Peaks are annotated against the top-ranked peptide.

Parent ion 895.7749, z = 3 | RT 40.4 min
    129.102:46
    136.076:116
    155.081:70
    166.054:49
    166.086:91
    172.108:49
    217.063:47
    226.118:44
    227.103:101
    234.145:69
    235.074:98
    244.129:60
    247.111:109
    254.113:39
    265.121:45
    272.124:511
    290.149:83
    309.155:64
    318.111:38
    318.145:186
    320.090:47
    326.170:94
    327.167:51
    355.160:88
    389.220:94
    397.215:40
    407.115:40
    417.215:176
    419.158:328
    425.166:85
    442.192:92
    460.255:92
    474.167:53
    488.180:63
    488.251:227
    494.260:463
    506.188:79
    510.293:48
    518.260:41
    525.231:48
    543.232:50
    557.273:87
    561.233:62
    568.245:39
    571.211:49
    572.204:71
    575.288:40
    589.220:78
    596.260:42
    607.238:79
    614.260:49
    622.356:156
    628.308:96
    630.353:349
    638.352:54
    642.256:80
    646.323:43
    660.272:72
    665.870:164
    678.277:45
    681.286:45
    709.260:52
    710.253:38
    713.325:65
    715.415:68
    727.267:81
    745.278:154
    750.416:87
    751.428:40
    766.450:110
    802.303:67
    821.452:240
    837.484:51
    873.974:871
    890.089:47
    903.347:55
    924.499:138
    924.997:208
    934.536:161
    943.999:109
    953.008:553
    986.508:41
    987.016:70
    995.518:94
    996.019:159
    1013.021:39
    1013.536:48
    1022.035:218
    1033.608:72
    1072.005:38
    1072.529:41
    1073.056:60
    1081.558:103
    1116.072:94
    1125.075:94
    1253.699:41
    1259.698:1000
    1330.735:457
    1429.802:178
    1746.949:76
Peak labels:
234.145	y2 +SK
494.260	y4 +PY
622.356	y5 +K
750.416	y6 +Q
821.452	y7 +A
934.536	y8 +L
1033.608	y9 +V
1259.698	y11 +PE
630.353	y11^2+
1330.735	y12 +A
665.870	y12^2+
1429.802	y13 +V
1746.949	y16 +PGY
873.974	y16^2+
924.499	y17^2+ +T
953.008	y18^2+ +G
129.102	y1-H2O
943.999	y18-H2O^2+
890.089	prec-NH3^3+
155.081	PG internal
217.063	M[Oxidation]S-H2O internal
227.103	PE internal
235.074	M[Oxidation]S internal
247.111	VM[Oxidation] internal
318.145	PGY internal
326.170	PEV internal
389.220	KPY internal
417.215	PGYV internal
488.251	PGYVA internal
510.293	PEVLA internal
638.352	PEVLAQ internal
136.076	Y immonium
924.997	y17^2+ 13C
Likeliest peptide: DVM[Oxidation]STAC[Carbamidomethyl]GTPGYVAPEVLAQKPYSK
Assignment confidence: 0.90
Also possible: none
Modified residues: oxidation on M3 and carbamidomethylation on C7
Formula: C117H185N29O39S2
Intensity explained: 57%
Protein's organism: Homo sapiens
Precursor neutral mass: 2684.303 Da

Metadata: The sample analysed here came from Homo sapiens. Acquired with HCD fragmentation.